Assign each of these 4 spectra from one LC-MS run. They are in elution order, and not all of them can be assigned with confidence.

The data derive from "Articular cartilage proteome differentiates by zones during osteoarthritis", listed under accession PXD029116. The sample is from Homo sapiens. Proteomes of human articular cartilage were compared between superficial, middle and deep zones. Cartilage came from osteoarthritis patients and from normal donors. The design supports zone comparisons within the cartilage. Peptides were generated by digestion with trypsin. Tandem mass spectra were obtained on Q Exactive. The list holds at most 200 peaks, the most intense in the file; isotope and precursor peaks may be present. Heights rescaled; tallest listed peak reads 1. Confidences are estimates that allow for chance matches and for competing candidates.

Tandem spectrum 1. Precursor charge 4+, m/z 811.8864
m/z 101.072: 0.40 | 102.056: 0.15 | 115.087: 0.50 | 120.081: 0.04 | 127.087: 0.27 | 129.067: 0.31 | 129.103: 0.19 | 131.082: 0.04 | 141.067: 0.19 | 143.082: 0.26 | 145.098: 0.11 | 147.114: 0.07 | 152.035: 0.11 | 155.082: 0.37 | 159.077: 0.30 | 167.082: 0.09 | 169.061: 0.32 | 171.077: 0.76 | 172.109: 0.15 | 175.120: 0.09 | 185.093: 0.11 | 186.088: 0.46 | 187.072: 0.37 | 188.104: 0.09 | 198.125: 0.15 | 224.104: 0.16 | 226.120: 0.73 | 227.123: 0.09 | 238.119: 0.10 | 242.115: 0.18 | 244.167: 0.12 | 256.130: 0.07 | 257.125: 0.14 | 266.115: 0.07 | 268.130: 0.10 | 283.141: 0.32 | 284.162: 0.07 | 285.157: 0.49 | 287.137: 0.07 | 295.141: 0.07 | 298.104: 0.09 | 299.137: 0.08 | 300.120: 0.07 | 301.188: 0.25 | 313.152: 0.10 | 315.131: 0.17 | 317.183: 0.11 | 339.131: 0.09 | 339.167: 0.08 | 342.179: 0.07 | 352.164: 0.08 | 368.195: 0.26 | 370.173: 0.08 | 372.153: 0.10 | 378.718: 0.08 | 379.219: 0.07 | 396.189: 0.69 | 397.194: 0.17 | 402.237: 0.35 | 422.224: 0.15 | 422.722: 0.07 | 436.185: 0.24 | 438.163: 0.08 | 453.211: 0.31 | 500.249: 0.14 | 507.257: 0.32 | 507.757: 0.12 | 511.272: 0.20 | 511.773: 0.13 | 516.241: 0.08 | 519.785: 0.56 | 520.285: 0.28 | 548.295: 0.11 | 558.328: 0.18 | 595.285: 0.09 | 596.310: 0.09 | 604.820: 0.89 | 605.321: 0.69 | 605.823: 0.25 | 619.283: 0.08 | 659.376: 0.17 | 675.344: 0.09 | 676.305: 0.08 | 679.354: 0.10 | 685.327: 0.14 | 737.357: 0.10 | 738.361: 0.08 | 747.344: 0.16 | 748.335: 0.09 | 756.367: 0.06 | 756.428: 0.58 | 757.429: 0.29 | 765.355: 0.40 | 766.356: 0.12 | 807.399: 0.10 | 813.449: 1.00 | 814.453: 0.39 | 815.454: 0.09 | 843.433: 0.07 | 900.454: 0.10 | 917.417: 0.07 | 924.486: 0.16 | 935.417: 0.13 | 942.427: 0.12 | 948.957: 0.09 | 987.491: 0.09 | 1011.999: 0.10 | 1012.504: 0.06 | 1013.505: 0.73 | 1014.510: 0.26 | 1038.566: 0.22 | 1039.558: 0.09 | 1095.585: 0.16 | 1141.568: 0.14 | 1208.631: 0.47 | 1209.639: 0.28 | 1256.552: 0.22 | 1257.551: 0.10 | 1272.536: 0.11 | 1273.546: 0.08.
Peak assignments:
m/z 147.11: y1 +K
m/z 244.17: y2 +P
m/z 301.19: y3 +G
m/z 402.24: y4 +T
m/z 558.33: y6 +GV
m/z 659.38: y7 +T
m/z 756.43: y8 +P
m/z 378.72: y8^2
m/z 1038.57: y11 +PQG
m/z 519.79: y11^2
m/z 1095.59: y12 +G
m/z 548.30: y12^2
m/z 1208.63: y13 +P[+15.9949]
m/z 604.82: y13^2
m/z 187.07: b2 +GE
m/z 315.13: b3 +Q
m/z 372.15: b4 +G
m/z 942.43: b10
m/z 1256.55: b14
m/z 129.10: y1-H2O
m/z 284.16: y3-NH3
m/z 924.49: y10-NH3
m/z 511.27: y11-NH3^2
m/z 596.31: y13-NH3^2
m/z 169.06: b2-H2O
m/z 298.10: b3-NH3
m/z 676.31: b15-H2O^2
m/z 159.08: a2
m/z 287.14: a3
m/z 238.12: internal GPT-H2O
m/z 242.12: internal GAP[+15.9949]
m/z 256.13: internal GPT
m/z 257.13: internal AGQ
m/z 268.13: internal P[+15.9949]GP
m/z 283.14: internal QGP
m/z 299.14: internal GP[+15.9949]Q
m/z 313.15: internal AGAP[+15.9949]
m/z 339.17: internal AP[+15.9949]GP
m/z 370.17: internal QGPS
m/z 396.19: internal P[+15.9949]QGP
m/z 453.21: internal P[+15.9949]GPQG
m/z 101.07: imm(Q)
m/z 102.06: imm(E)
m/z 379.22: y8^2 isotope
m/z 397.19: internal P[+15.9949]QGP isotope
m/z 511.77: y11-NH3^2 isotope
m/z 520.29: y11^2 isotope
m/z 605.32: y13^2 isotope
m/z 605.82: y13^2 2nd isotope
m/z 757.43: y8 isotope
m/z 1209.64: y13 isotope
m/z 1257.55: b14 isotope
Best match: GEQGEAGQKGDAGAP[+15.9949]GP[+15.9949]QGPSGAP[+15.9949]GPQGPTGVTGPK (confidence 0.15); GEQGEAGQKGDAGAP[+15.9949]GPQGP[+15.9949]SGAP[+15.9949]GPQGPTGVTGPK (confidence 0.15)
These differ only in where the modification sits.

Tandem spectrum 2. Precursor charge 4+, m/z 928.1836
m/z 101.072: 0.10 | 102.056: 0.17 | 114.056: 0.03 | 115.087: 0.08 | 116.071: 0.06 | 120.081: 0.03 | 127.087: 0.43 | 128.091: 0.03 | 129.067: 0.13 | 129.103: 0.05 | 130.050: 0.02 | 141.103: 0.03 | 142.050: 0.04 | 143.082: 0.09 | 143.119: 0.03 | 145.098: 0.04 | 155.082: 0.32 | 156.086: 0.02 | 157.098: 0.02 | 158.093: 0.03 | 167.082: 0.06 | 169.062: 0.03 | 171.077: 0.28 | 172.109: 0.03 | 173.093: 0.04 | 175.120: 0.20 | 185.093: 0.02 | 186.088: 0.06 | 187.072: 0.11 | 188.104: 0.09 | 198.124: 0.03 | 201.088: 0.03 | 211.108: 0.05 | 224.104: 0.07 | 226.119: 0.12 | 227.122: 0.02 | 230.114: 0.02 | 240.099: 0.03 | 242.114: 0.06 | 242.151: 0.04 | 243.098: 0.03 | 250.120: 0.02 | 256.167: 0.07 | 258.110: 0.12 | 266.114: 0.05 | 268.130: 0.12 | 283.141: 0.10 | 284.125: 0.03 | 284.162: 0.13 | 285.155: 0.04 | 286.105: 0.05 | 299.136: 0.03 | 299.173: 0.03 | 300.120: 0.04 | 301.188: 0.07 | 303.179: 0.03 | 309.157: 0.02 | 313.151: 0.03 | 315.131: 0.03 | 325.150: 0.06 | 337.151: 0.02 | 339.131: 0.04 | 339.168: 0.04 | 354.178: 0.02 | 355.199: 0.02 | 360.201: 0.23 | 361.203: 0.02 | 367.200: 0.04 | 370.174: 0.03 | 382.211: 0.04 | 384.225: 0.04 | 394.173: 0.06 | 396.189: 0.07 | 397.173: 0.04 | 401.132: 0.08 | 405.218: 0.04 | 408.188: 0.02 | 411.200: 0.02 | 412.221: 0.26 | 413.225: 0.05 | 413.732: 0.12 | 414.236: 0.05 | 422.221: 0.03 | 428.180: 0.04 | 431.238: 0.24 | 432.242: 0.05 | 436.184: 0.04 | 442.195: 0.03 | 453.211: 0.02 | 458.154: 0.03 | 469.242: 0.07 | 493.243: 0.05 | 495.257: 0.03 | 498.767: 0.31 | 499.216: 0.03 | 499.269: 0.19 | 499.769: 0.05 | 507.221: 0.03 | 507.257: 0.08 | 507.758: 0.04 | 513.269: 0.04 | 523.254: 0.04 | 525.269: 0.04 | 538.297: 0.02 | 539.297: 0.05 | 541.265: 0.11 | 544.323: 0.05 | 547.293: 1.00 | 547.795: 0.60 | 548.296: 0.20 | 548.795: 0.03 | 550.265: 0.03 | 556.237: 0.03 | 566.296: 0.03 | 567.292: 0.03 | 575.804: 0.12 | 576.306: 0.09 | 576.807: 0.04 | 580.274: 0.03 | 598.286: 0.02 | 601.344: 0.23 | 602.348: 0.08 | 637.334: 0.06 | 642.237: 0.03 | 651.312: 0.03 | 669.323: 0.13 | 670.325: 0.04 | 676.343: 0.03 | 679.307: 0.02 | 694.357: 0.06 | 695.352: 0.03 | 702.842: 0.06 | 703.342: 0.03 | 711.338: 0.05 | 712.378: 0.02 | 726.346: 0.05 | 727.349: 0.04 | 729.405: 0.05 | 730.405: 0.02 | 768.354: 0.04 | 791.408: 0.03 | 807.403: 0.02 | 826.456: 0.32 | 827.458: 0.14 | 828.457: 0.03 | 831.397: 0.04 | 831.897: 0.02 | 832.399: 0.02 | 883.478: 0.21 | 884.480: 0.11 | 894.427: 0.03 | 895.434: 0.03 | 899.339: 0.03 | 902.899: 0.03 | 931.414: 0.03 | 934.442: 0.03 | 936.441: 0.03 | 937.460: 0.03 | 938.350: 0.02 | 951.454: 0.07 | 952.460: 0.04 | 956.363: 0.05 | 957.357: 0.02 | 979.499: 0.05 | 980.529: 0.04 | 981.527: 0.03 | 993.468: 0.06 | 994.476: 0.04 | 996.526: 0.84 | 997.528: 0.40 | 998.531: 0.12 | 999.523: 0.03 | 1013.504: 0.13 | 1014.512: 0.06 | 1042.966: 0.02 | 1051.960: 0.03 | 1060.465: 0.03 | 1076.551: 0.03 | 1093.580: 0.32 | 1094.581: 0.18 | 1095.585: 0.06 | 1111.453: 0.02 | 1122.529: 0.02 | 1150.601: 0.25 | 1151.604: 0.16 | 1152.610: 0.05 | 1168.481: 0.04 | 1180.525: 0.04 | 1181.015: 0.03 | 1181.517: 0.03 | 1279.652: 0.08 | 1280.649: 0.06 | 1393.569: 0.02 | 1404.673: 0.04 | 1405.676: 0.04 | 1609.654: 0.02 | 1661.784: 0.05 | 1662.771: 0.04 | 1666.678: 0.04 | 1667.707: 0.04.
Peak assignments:
m/z 175.12: y1 +R
m/z 303.18: y2 +Q
m/z 360.20: y3 +G
m/z 431.24: y4 +A
m/z 544.32: y5 +L
m/z 601.34: y6 +G
m/z 729.41: y7 +Q
m/z 826.46: y8 +P
m/z 413.73: y8^2
m/z 883.48: y9 +G
m/z 996.53: y10 +P[+15.9949]
m/z 498.77: y10^2
m/z 1093.58: y11 +P
m/z 547.29: y11^2
m/z 1150.60: y12 +G
m/z 575.80: y12^2
m/z 1279.65: y13 +E
m/z 129.07: b2 +AG
m/z 258.11: b3 +E
m/z 428.18: b5 +P[+15.9949]G
m/z 541.27: b6 +L
m/z 669.32: b7 +Q
m/z 726.35: b8 +G
m/z 894.43: b10 +PA
m/z 951.45: b11 +G
m/z 1661.78: b18
m/z 831.40: b18^2
m/z 1180.53: b26^2
m/z 158.09: y1-NH3
m/z 413.23: y4-H2O
m/z 712.38: y7-NH3
m/z 405.22: y8-NH3^2
m/z 979.50: y10-NH3
m/z 1076.55: y11-NH3
m/z 567.29: y12-NH3^2
m/z 240.10: b3-H2O
m/z 523.25: b6-H2O
m/z 651.31: b7-H2O
m/z 101.07: a2
m/z 230.11: a3
m/z 513.27: a6
m/z 127.09: internal GP-CO
m/z 143.08: internal P[+15.9949]G-CO
m/z 155.08: internal GP
m/z 157.10: internal PS-CO
m/z 167.08: internal PS-H2O
m/z 169.06: internal GE-H2O
m/z 171.08: internal P[+15.9949]G
m/z 173.09: internal AE-CO
m/z 185.09: internal PS
m/z 186.09: internal QG
m/z 187.07: internal GE
m/z 198.12: internal PQ-CO
m/z 201.09: internal AE
m/z 211.11: internal PP[+15.9949]
m/z 224.10: internal GPS-H2O
m/z 226.12: internal PQ
m/z 242.11: internal GPS
m/z 242.15: internal LQ
m/z 243.10: internal EP[+15.9949]
m/z 266.11: internal EGP-H2O
m/z 268.13: internal GPP[+15.9949]
m/z 283.14: internal QGP
m/z 284.13: internal EGP
m/z 284.16: internal P[+15.9949]GL
m/z 286.11: internal P[+15.9949]GD
m/z 299.14: internal GPSG
m/z 299.17: internal GLQ
m/z 300.12: internal GEP[+15.9949]
m/z 313.15: internal PSGA
m/z 315.13: internal GAEG
m/z 325.15: internal GPP[+15.9949]G
m/z 339.17: internal AGPP[+15.9949]
m/z 354.18: internal QGPA
m/z 396.19: internal P[+15.9949]GPQ
m/z 397.17: internal PP[+15.9949]GE
m/z 401.13: internal P[+15.9949]GDD
m/z 412.22: internal P[+15.9949]GLQ
m/z 442.20: internal PSGAE
m/z 453.21: internal P[+15.9949]GPQG
m/z 458.15: internal P[+15.9949]GDDG
m/z 469.24: internal P[+15.9949]GLQG
m/z 493.24: internal PP[+15.9949]GPQ
m/z 499.22: internal PSGAEG
m/z 525.27: internal PP[+15.9949]GEK
m/z 550.27: internal PP[+15.9949]GPQG
m/z 566.30: internal P[+15.9949]GLQGP
m/z 102.06: imm(E)
m/z 128.09: internal GP-CO isotope
m/z 156.09: internal GP isotope
m/z 227.12: internal PQ isotope
m/z 361.20: y3 isotope
m/z 414.24: y8^2 isotope
m/z 432.24: y4 isotope
m/z 499.27: y10^2 isotope
m/z 499.77: y10^2 2nd isotope
m/z 547.80: y11^2 isotope
m/z 548.30: y11^2 2nd isotope
m/z 548.80: y11^2 3rd isotope
m/z 576.31: y12^2 isotope
m/z 576.81: y12^2 2nd isotope
m/z 602.35: y6 isotope
m/z 670.33: b7 isotope
m/z 727.35: b8 isotope
m/z 730.41: y7 isotope
m/z 827.46: y8 isotope
m/z 828.46: y8 2nd isotope
m/z 831.90: b18^2 isotope
m/z 832.40: b18^2 2nd isotope
m/z 884.48: y9 isotope
m/z 895.43: b10 isotope
m/z 952.46: b11 isotope
m/z 997.53: y10 isotope
m/z 998.53: y10 2nd isotope
m/z 1094.58: y11 isotope
m/z 1095.59: y11 2nd isotope
m/z 1151.60: y12 isotope
m/z 1152.61: y12 2nd isotope
m/z 1280.65: y13 isotope
Best match: AGEP[+15.9949]GLQGPAGPP[+15.9949]GEKGEP[+15.9949]GDDGPSGAEGPP[+15.9949]GPQGLAGQR (confidence 0.65)

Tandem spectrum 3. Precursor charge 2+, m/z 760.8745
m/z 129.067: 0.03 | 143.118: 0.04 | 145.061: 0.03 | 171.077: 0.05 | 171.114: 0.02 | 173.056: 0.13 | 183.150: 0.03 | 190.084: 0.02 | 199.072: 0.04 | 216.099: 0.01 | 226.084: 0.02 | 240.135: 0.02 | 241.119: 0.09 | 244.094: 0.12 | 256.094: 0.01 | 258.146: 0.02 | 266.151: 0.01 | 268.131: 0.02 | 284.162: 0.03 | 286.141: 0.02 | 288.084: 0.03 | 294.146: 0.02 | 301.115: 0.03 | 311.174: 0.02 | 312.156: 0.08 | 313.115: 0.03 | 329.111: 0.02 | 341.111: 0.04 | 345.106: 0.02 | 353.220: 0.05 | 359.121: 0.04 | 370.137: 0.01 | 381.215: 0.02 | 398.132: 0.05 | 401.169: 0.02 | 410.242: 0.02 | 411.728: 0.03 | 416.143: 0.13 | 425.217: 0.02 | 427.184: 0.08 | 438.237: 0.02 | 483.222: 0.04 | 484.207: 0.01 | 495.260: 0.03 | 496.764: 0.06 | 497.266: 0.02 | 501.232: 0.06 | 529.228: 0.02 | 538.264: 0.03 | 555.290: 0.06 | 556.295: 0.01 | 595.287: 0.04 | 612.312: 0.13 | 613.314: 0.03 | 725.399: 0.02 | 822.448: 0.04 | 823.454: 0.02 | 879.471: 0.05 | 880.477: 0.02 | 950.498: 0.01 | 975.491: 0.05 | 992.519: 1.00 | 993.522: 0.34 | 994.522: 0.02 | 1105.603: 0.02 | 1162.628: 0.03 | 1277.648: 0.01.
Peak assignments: none made
Best match: no confident match

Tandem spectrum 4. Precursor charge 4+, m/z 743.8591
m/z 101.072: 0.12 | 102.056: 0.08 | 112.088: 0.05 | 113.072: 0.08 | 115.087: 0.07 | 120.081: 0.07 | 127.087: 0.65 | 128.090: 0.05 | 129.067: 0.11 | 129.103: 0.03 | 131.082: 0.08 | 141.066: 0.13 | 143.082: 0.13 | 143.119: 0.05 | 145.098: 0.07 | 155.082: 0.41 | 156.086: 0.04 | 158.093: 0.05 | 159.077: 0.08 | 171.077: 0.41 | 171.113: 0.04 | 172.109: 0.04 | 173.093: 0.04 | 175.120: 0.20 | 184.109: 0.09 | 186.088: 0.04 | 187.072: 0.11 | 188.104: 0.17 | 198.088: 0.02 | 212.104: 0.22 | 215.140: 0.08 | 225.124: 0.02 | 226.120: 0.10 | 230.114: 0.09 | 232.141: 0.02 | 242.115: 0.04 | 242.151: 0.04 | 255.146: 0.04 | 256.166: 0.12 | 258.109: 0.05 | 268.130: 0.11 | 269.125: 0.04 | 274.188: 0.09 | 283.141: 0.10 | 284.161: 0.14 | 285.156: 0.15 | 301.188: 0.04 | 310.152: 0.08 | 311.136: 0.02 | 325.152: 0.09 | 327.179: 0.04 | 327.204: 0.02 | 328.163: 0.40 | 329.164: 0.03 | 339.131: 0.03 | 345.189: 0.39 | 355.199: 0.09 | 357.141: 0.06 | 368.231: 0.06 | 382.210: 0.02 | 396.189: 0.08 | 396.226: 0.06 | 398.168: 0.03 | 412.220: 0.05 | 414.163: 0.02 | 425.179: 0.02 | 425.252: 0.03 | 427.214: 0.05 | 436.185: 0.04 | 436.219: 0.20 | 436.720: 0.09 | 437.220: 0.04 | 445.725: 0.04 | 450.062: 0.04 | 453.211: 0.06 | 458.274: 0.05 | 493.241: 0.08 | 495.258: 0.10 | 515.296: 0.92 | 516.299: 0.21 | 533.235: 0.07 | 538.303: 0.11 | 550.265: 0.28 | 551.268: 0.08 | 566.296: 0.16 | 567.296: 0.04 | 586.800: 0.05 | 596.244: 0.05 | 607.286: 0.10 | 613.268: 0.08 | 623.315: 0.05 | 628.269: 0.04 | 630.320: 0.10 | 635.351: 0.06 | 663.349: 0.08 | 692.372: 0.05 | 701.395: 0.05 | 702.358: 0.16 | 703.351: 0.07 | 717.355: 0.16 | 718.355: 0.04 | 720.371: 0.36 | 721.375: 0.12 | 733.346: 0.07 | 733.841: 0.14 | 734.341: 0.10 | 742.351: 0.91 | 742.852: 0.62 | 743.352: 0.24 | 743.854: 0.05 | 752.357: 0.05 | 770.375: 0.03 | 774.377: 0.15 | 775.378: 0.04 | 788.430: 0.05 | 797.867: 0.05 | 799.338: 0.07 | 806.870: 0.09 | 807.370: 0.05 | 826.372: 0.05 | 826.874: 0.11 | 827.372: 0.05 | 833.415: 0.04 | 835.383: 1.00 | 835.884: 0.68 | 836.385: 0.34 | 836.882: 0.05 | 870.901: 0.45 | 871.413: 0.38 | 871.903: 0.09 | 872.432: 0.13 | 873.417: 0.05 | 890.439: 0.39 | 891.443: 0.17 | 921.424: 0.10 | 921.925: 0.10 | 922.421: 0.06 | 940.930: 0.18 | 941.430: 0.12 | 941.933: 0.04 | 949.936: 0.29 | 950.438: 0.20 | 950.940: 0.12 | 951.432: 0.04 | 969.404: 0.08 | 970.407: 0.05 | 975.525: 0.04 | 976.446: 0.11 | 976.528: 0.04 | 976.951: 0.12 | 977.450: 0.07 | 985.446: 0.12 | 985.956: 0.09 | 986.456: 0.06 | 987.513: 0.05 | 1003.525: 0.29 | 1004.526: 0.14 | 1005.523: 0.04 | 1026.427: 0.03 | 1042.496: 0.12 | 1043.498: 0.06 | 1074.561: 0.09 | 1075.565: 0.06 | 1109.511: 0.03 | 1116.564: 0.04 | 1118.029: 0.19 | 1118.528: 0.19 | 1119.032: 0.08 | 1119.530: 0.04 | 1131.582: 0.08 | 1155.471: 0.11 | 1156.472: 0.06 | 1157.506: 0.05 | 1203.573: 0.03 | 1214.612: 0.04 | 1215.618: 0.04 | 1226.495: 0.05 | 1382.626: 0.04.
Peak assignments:
m/z 175.12: y1 +R
m/z 232.14: y2 +G
m/z 345.19: y3 +P[+15.9949]
m/z 458.27: y4 +L
m/z 515.30: y5 +G
m/z 630.32: y6 +D
m/z 717.36: y7 +S
m/z 774.38: y8 +G
m/z 436.22: y9^2 +P
m/z 493.24: y10^2 +N
m/z 1042.50: y11 +G
m/z 806.87: y16^2
m/z 835.38: y17^2 +G
m/z 870.90: y18^2 +A
m/z 921.42: y19^2 +T
m/z 949.94: y20^2 +G
m/z 985.45: y21^2 +A
m/z 155.08: b2 +GP
m/z 268.13: b3 +P[+15.9949]
m/z 325.15: b4 +G
m/z 550.27: b6 +PQ
m/z 607.29: b7 +G
m/z 720.37: b8 +L
m/z 833.42: b9 +P[+15.9949]
m/z 890.44: b10 +G
m/z 1003.53: b11 +L
m/z 1074.56: b12 +A
m/z 1131.58: b13 +G
m/z 158.09: y1-NH3
m/z 327.18: y3-H2O
m/z 328.16: y3-NH3
m/z 427.21: y9-H2O^2
m/z 733.35: y15-H2O^2
m/z 733.84: y15-NH3^2
m/z 797.87: y16-H2O^2
m/z 826.37: y17-H2O^2
m/z 826.87: y17-NH3^2
m/z 940.93: y20-H2O^2
m/z 976.45: y21-H2O^2
m/z 1118.03: y24-H2O^2
m/z 1203.57: y26-NH3^2
m/z 533.24: b6-NH3
m/z 702.36: b8-H2O
m/z 872.43: b10-H2O
m/z 873.42: b10-NH3
m/z 1214.61: b14-H2O
m/z 127.09: a2
m/z 692.37: a8
m/z 975.53: a11
m/z 129.07: internal AG
m/z 131.08: internal GT-CO
m/z 141.07: internal GT-H2O
m/z 143.08: internal P[+15.9949]G-CO
m/z 143.12: internal GL-CO
m/z 145.10: internal TA-CO
m/z 159.08: internal GT
m/z 171.08: internal P[+15.9949]G
m/z 171.11: internal GL
m/z 173.09: internal TA
m/z 184.11: internal NP-CO
m/z 186.09: internal QG
m/z 187.07: internal GE
m/z 212.10: internal NP
m/z 226.12: internal PQ
m/z 230.11: internal AGT
m/z 242.12: internal PGS
m/z 242.15: internal GLA
m/z 258.11: internal AGE
m/z 269.13: internal GNP
m/z 283.14: internal GPQ
m/z 284.16: internal GLP[+15.9949]
m/z 355.20: internal P[+15.9949]GLA
m/z 357.14: internal GEP[+15.9949]G
m/z 396.19: internal P[+15.9949]GPQ
m/z 396.23: internal PQGL
m/z 412.22: internal QGLP[+15.9949]
m/z 414.16: internal PGSDG
m/z 453.21: internal P[+15.9949]GPQG
m/z 566.30: internal P[+15.9949]GPQGL
m/z 613.27: internal P[+15.9949]GRDGN
m/z 101.07: imm(Q)
m/z 102.06: imm(E)
m/z 112.09: imm(R-NH3)
m/z 128.09: a2 isotope
m/z 156.09: b2 isotope
m/z 329.16: y3-NH3 isotope
m/z 436.72: y9^2 isotope
m/z 437.22: y9^2 2nd isotope
m/z 516.30: y5 isotope
m/z 551.27: b6 isotope
m/z 567.30: internal P[+15.9949]GPQGL isotope
m/z 718.36: y7 isotope
m/z 721.38: b8 isotope
m/z 734.34: y15-NH3^2 isotope
m/z 775.38: y8 isotope
m/z 807.37: y16^2 isotope
m/z 827.37: y17-NH3^2 isotope
m/z 835.88: y17^2 isotope
m/z 836.39: y17^2 2nd isotope
m/z 836.88: y17^2 3rd isotope
m/z 891.44: b10 isotope
m/z 921.93: y19^2 isotope
m/z 922.42: y19^2 2nd isotope
m/z 941.43: y20-H2O^2 isotope
m/z 941.93: y20-H2O^2 2nd isotope
m/z 950.44: y20^2 isotope
m/z 950.94: y20^2 2nd isotope
m/z 976.53: a11 isotope
m/z 976.95: y21-H2O^2 isotope
m/z 977.45: y21-H2O^2 2nd isotope
m/z 985.96: y21^2 isotope
m/z 986.46: y21^2 2nd isotope
m/z 1004.53: b11 isotope
m/z 1005.52: b11 2nd isotope
m/z 1043.50: y11 isotope
m/z 1075.57: b12 isotope
m/z 1118.53: y24-H2O^2 isotope
m/z 1119.03: y24-H2O^2 2nd isotope
m/z 1119.53: y24-H2O^2 3rd isotope
m/z 1215.62: b14-H2O isotope
Best match: GPP[+15.9949]GPQGLP[+15.9949]GLAGTAGEP[+15.9949]GRDGNPGSDGLP[+15.9949]GR (confidence 0.70)